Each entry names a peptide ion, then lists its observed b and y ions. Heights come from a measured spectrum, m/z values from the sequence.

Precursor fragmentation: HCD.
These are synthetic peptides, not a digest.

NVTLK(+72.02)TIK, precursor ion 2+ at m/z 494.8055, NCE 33
1) 147.113 0.115 y1
2) 214.119 0.191 b2
3) 260.197 0.063 y2
4) 315.166 0.035 b3
5) 361.245 0.202 y3
6) 388.250 0.013 y6++
7) 561.361 0.264 y4
8) 674.445 0.245 y5
9) 775.492 1.000 y6
10) 874.561 0.035 y7

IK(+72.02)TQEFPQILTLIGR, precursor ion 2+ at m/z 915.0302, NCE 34
1) 175.119 0.071 y1
2) 232.140 0.163 y2
3) 314.207 0.346 b2
4) 345.224 0.081 y3
5) 415.255 0.134 b3
6) 458.309 0.073 y4
7) 505.821 0.023 y9++
8) 543.314 0.017 b4
9) 559.356 0.113 y5
10) 579.356 0.007 y10++
11) 672.356 0.042 b5
12) 672.440 0.132 y6
13) 785.524 0.063 y7
14) 819.425 0.014 b6
15) 913.583 0.042 y8
16) 1010.636 1.000 y9
17) 1157.704 0.416 y10
18) 1286.747 0.242 y11
19) 1414.805 0.178 y12
20) 1515.853 0.518 y13

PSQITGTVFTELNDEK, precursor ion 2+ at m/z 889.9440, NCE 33
1) 147.113 0.211 y1
2) 185.092 0.645 b2
3) 276.155 0.230 y2
4) 313.151 1.000 b3
5) 391.182 0.108 y3
6) 426.235 0.294 b4
7) 505.225 0.307 y4
8) 584.304 0.051 b6
9) 618.309 0.279 y5
10) 685.352 0.071 b7
11) 747.352 0.239 y6
12) 848.400 0.300 y7
13) 995.468 0.482 y8
14) 1094.536 0.253 y9
15) 1195.584 0.099 y10
16) 1252.606 0.524 y11
17) 1353.653 0.676 y12
18) 1388.706 0.061 b13
19) 1466.737 0.199 y13
20) 1681.828 0.077 y15

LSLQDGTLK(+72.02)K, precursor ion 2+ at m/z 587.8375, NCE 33
1) 147.113 0.091 y1
2) 201.123 0.360 b2
3) 314.207 0.004 b3
4) 347.229 0.026 y2
5) 460.313 0.008 y3
6) 561.361 0.005 y4
7) 614.314 0.005 b6
8) 618.382 0.024 y5
9) 715.362 0.010 b7
10) 733.409 0.046 y6
11) 828.446 0.035 b8
12) 861.468 0.024 y7
13) 974.552 1.000 y8
14) 1061.584 0.022 y9

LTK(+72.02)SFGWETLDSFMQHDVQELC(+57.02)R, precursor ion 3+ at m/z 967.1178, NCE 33
1) 175.119 1.000 y1
2) 215.139 0.656 b2
3) 415.255 0.140 b3
4) 1098.009 0.573 b18++
5) 1125.999 0.168 y18++